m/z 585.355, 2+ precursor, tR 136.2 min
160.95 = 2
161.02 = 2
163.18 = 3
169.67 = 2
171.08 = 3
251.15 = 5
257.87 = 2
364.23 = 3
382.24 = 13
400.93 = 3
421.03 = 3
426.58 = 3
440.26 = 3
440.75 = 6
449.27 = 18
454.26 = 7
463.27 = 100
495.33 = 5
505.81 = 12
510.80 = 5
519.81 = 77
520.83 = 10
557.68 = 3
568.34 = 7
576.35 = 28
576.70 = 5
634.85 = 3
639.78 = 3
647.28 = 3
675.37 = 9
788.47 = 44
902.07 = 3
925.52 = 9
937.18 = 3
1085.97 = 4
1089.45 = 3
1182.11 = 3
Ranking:
  ERYLLLHLL - 0.98
Modifications: none; Chemical formula: C56H92N14O13; Calculated monoisotopic mass: 1168.6968 Da; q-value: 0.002; Source protein: Serine/threonine-protein kinase tousled-like 1 (TLK1, Q9UKI8); Species: Homo sapiens; Order not fixed by the main ion series: R2-L5
Identified fragments: 251.15 internal LH, 364.23 y3-H2O, 382.24 y3, 454.26 b7-H2O²⁺, 463.27 b7²⁺, 495.33 y4, 510.80 b8-H2O²⁺, 519.81 b8²⁺, 520.83 y8²⁺, 576.35 precursor-H2O²⁺, 675.37 b5, 788.47 b6, 925.52 b7

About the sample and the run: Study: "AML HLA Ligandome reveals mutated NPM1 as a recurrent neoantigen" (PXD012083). Biological source: Homo sapiens. The sample: material: peripheral blood mononuclear cells; clinical group: acute myeloid leukemia; extract: HLA-bound peptides (immunoprecipitation). Undigested sample; no protease applied. The experiment used CID for fragmentation.